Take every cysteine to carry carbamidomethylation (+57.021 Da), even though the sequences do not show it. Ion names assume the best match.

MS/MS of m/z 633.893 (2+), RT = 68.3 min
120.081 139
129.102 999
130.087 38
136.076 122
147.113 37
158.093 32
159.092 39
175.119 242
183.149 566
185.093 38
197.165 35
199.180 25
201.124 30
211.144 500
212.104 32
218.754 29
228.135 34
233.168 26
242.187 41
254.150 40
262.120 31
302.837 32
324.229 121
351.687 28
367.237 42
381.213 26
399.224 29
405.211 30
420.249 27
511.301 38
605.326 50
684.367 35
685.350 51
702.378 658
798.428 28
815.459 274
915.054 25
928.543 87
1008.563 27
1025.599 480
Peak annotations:
ion	m/z
y1-NH3	158.093
y1	175.119
int PI-CO	183.149
int PS	185.093
int SL	201.124
int PI	211.144
b2	242.187
int PIL	324.229
y6++	351.687
y7-H2O++	399.224
y3	405.211
y5	605.326
y6-H2O	684.367
y6-NH3	685.350
y6	702.378
y7-NH3	798.428
y7	815.459
y8	928.543
y9-NH3	1008.563
y9	1025.599
Candidate: LKPILPSLTER
Conf.: confident
PTMs: none; Formula: C58H103N15O16; Calculated mass: 1265.7707 Da; Bonds covered: 7 of 10; Protein's organism: Proteus mirabilis; Observed mass: 1265.771 Da; Order not shown by the fragments: L1-K2, S7-L8, T9-E10

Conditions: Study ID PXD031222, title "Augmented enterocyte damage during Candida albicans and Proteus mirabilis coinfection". The study covers Candida albicans and Proteus mirabilis HI4320. Recorded for this sample: strain: HI4320; medium: KBM cell culture medium; treatment: none (unconditioned medium); time: 5 h. The digest was prepared with trypsin. Which instrument? Q Exactive HF.